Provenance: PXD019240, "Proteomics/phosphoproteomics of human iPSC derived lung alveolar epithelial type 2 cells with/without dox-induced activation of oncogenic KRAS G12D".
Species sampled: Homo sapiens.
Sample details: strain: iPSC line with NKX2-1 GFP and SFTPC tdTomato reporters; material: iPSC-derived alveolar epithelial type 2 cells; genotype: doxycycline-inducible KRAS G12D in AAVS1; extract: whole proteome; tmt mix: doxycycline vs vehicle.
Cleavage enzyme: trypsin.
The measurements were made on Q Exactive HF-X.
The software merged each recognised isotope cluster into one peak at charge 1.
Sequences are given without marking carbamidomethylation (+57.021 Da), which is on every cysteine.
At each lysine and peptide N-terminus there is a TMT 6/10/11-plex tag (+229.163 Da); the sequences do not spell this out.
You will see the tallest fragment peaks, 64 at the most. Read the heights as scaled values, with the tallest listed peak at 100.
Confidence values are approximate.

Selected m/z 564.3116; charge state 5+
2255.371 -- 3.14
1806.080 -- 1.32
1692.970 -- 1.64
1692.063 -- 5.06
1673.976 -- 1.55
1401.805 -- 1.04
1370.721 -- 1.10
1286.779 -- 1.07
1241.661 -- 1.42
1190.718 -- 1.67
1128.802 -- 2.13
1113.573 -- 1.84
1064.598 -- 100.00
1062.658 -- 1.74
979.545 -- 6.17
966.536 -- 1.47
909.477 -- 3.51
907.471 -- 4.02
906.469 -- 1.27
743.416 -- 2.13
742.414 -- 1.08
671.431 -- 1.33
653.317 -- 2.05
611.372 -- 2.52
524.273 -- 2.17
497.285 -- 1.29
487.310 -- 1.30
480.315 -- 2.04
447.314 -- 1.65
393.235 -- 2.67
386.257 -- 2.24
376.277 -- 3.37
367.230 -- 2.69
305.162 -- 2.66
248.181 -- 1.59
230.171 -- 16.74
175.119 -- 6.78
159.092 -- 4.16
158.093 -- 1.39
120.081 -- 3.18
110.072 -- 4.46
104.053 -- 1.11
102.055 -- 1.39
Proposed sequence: YMESSWKEQQKEEAK (90%)
PTMs: only the fixed ones
Calculated monoisotopic mass: 2816.5190 Da
Precursor error: +0.9 ppm
Share of listed intensity explained: 19%
Backbone bonds with an ion: 8 of 14
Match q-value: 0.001
Protein match: Protein SPT2 homolog (SPTY2D1, Q68D10)
Position in protein: 640-654
Neutral mass: 2816.522 Da
Order not shown by the fragments: S4-K7, E8-Q9, K11-E13
Peak identities:
2255.371 -- 3.14 none
1806.080 -- 1.32 none
1692.970 -- 1.64 none
1692.063 -- 5.06 none
1673.976 -- 1.55 none
1401.805 -- 1.04 none
1370.721 -- 1.10 b7
1286.779 -- 1.07 none
1241.661 -- 1.42 none
1190.718 -- 1.67 y6
1128.802 -- 2.13 none
1113.573 -- 1.84 none
1064.598 -- 100.00 none
1062.658 -- 1.74 y5
979.545 -- 6.17 none
966.536 -- 1.47 none
909.477 -- 3.51 none
907.471 -- 4.02 none
906.469 -- 1.27 none
743.416 -- 2.13 none
742.414 -- 1.08 none
671.431 -- 1.33 none
653.317 -- 2.05 b3
611.372 -- 2.52 none
524.273 -- 2.17 b2
497.285 -- 1.29 none
487.310 -- 1.30 none
480.315 -- 2.04 none
447.314 -- 1.65 y2
393.235 -- 2.67 b1
386.257 -- 2.24 none
376.277 -- 3.37 y1
367.230 -- 2.69 none
305.162 -- 2.66 none
248.181 -- 1.59 none
230.171 -- 16.74 whole tag
175.119 -- 6.78 none
159.092 -- 4.16 immonium W
158.093 -- 1.39 none
120.081 -- 3.18 none
110.072 -- 4.46 none
104.053 -- 1.11 immonium M
102.055 -- 1.39 immonium E